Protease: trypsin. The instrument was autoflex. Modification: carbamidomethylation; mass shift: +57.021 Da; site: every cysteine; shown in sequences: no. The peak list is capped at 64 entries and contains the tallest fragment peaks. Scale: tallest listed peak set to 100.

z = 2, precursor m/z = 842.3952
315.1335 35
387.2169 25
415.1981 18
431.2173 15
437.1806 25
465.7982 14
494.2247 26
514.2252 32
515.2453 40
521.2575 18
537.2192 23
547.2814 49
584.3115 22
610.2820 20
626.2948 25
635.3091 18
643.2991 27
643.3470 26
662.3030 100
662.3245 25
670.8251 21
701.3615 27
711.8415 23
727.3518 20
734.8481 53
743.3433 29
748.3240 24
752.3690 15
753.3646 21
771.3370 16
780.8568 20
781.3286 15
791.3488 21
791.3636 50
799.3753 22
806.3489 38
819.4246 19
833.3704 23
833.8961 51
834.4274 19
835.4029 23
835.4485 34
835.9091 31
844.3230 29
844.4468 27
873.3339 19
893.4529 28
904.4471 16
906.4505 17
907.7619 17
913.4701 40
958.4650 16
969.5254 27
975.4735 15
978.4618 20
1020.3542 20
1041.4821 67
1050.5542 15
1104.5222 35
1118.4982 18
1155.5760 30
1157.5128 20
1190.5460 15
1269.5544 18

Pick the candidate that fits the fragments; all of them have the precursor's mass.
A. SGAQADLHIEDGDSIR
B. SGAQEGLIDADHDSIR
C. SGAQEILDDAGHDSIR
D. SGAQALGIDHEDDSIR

Chosen: A (SGAQADLHIEDGDSIR). Matched b and y ions stand at 12 for A, 5 for B, 2 for C and 4 for D.

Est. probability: 0.99
Peaks accounted for: 547.28 y5, 662.30 y6, 791.35 y7, 904.45 y8, 1041.48 y9, 521.26 y9^2+, 635.31 y11^2+, 670.83 y12^2+, 734.85 y13^2+, 415.20 b5, 643.30 b7, 893.45 b9, 626.29 y11-H2O^2+, 833.90 p-NH3^2+